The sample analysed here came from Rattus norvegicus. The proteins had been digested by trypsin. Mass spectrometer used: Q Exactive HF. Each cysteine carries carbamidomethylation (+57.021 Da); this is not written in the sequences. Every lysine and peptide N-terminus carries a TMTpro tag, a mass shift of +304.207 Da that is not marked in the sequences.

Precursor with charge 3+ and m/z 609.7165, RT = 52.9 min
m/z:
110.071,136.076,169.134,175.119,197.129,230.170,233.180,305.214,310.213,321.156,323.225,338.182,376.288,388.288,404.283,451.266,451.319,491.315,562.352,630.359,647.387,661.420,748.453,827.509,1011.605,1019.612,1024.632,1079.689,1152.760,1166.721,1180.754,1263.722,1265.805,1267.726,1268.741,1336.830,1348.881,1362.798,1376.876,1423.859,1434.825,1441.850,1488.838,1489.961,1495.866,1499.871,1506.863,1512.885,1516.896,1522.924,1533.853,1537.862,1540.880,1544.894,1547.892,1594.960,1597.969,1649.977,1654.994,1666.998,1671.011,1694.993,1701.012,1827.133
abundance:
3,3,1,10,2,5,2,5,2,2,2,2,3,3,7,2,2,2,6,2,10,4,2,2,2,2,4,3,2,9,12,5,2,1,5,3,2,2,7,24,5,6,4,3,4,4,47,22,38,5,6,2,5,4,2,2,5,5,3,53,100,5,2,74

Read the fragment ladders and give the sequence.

The precursor sits at m/z 609.7165 with charge 3+, so the neutral mass is 1826.128 Da.

In the y series, reading runs from the C-terminus and begins at water plus a proton (19.018):
y1 175.119: +156.101 = R
y2 338.182: +163.063 = Y
y3 451.266: +113.084 = L/I
y5 647.387: +196.121 = tentatively P + V, order unknown
y6 1079.689: +432.302 = K(+304.21)
y7 1166.721: +87.032 = S
y9 1336.830: +170.109 = tentatively A + V, or G + L/I, order unknown
y10 1423.859: +87.029 = S
Intact peptide (MH+) less the final y ion: 403.28 = V with the terminal +304.21

For the b series, read from the N-terminus and start from a proton (1.007):
b1 404.283: +403.276 = V with the terminal +304.21
b2 491.315: +87.032 = S
b3 562.352: +71.037 = A
b4 661.420: +99.068 = V
b5 748.453: +87.033 = S
b6 1180.754: +432.301 = K(+304.21)
b8 1376.876: +196.122 = tentatively P + V, order unknown
b9 1489.961: +113.085 = L/I
Subtracting water and the last b ion from MH+: 319.16 = tentatively R + Y, order unknown

Result: VSAVSK[gap 196.122]LYR, incomplete where a mass is shown. Leu and Ile weigh the same, so both are written L.

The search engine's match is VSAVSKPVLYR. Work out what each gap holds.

- PV: calculated 196.121, observed 196.122
Calculated mass 1826.127 Da; observed 1826.128 Da.

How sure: 99%
Fragment matches:
prec	1827.133
y10	1423.859
b6	1180.754
y5	647.387
y1	175.119
y7	1166.721
b1	404.283
b8	1376.876
b3	562.352
whole tag	305.214
b4	661.420
b9	1489.961
y6	1079.689
a1	376.288
y9	1336.830
imm Y	136.076
b2	491.315
y2-NH3	321.156
a8	1348.881
y2	338.182
y3	451.266
b5	748.453
y5-NH3	630.359
internal PVL	310.213
a6	1152.760